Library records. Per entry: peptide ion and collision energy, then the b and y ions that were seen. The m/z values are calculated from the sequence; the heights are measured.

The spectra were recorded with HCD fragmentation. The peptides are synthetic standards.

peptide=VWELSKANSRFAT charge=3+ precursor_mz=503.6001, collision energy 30
120.0655 : 5 <y1>
286.1550 : 23 <b2>
415.1976 : 3 <b3>
447.7432 : 11 <y8^2>
491.2592 : 25 <y9^2>
494.2722 : 2 <y4>
508.2640 : 1 <b9^2>
547.8013 : 30 <y10^2>
581.3042 : 8 <y5>
612.3226 : 100 <y11^2>
695.3471 : 13 <y6>
705.3622 : 54 <y12^2>
766.3842 : 28 <y7>
894.4792 : 6 <y8>
981.5112 : 11 <y9>
1094.5953 : 3 <y10>

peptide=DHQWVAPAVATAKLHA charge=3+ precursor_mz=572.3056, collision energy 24
227.1139 : 12 <y2>
253.0931 : 94 <b2>
320.6925 : 17 <y6^2>
333.6534 : 6 <b5^2>
340.1979 : 8 <y3>
356.2110 : 33 <y7^2>
369.1719 : 12 <b6^2>
381.1517 : 48 <b3>
405.7452 : 27 <y8^2>
417.6983 : 31 <b7^2>
453.2169 : 38 <b8^2>
468.2929 : 10 <y4>
489.7902 : 100 <y10^2>
502.7511 : 42 <b9^2>
525.3087 : 50 <y11^2>
538.2696 : 21 <b10^2>
539.3300 : 25 <y5>
567.2310 : 17 <b4>
574.8430 : 29 <y12^2>
588.7935 : 6 <b11^2>
640.3777 : 65 <y6>
666.2994 : 38 <b5>
667.8826 : 62 <y13^2>
711.4148 : 77 <y7>
731.9119 : 50 <y14^2>
737.3365 : 79 <b6>
744.9016 : 10 <b14^2>
810.4832 : 21 <y8>
813.4310 : 6 <b15^2>
881.5203 : 12 <y9>
905.4265 : 42 <b8>
978.5731 : 21 <y10>
1004.4948 : 10 <b9>
1049.6102 : 6 <y11>
1075.5320 : 2 <b10>

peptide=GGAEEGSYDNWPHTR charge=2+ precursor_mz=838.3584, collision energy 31
115.0502 : 2 <b2>
175.1190 : 11 <y1>
186.0873 : 17 <b3>
276.1666 : 12 <y2>
315.1299 : 11 <b4>
413.2256 : 11 <y3>
444.1725 : 3 <b5>
501.1940 : 1 <b6>
510.2783 : 100 <y4>
588.2260 : 2 <b7>
616.7758 : 2 <y10^2>
681.2971 : 2 <y11^2>
696.3576 : 16 <y5>
745.8184 : 1 <y12^2>
810.4006 : 27 <y6>
866.3163 : 2 <b9>
925.4275 : 18 <y7>
1088.4908 : 17 <y8>
1166.4385 : 2 <b11>
1175.5228 : 13 <y9>
1232.5443 : 38 <y10>
1361.5869 : 15 <y11>
1490.6295 : 2 <y12>

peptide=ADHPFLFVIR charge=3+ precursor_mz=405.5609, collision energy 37
175.1190 : 81 <y1>
187.0713 : 1 <b2>
288.2030 : 69 <y2>
324.1302 : 100 <b3>
387.2714 : 100 <y3>
421.1830 : 19 <b4>
534.3398 : 67 <y4>
568.2514 : 36 <b5>
647.4239 : 6 <y5>
681.3355 : 8 <b6>
794.4923 : 2 <y6>
891.5451 : 4 <y7>